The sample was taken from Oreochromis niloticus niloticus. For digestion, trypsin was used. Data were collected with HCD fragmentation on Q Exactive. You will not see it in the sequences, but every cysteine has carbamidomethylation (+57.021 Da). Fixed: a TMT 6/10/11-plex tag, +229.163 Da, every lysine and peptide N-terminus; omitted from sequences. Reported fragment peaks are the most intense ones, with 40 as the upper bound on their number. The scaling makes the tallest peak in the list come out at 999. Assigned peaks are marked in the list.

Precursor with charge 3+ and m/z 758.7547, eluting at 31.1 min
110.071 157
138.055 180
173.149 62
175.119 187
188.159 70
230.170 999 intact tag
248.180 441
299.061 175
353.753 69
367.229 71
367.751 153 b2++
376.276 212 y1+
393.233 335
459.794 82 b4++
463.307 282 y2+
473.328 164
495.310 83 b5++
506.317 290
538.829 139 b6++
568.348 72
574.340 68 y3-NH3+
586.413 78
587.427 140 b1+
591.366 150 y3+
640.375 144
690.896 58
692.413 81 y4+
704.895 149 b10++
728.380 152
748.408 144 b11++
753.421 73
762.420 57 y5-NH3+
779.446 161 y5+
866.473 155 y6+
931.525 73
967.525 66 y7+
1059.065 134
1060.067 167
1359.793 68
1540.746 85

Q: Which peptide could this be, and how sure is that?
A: KFPSASSGSTSSTQSK
Chance of being right: 99%
Competing matches: -